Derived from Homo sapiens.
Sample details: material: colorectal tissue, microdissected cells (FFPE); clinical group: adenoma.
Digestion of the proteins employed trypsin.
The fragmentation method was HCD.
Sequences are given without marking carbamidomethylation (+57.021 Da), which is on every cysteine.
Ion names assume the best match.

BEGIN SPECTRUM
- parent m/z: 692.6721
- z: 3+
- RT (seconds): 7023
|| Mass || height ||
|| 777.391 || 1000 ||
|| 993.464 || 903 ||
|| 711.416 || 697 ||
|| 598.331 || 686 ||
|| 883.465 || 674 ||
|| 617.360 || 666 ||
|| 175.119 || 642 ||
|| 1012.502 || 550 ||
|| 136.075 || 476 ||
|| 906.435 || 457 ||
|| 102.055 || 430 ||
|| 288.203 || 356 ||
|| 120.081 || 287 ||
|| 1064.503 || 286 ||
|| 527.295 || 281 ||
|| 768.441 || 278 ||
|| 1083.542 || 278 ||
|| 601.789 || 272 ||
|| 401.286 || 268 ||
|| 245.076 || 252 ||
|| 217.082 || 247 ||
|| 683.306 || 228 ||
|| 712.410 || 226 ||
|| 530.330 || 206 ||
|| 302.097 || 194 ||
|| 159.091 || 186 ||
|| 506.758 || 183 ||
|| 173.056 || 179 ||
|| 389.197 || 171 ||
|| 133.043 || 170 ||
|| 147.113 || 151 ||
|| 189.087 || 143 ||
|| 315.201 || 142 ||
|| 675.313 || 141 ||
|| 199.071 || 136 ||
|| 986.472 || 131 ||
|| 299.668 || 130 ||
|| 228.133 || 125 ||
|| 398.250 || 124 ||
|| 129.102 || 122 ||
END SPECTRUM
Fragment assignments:
175.119	y1 +R
288.203	y2 +L
401.286	y3 +L
530.330	y4 +E
617.360	y5 +S
777.391	y6 +C
389.197	y6^2
906.435	y7 +E
993.464	y8 +S
1064.503	y9 +A
683.306	y12^2 +GDE
398.250	b3 +RLQ
527.295	b4 +E
598.331	b5 +A
299.668	b5^2
711.416	b6 +L
768.441	b7 +G
883.465	b8 +D
1012.502	b9 +E
506.758	b9^2
1083.542	b10 +A
173.056	internal GD
189.087	internal SE-CO
199.071	internal SE-H2O
217.082	internal SE
245.076	internal DE
302.097	internal GDE
102.055	imm E
133.043	imm C(cam)
Top candidate: RLQEALGDEASECSELLR [0.99]
Formula: C84H142N26O33S
Monoisotopic mass: 2074.9953 Da
Intensity explained: 83%
Protein: TBC1 domain family member 2A (TBC1D2, Q9BYX2)
Species: Homo sapiens
Observed mass: 2074.994 Da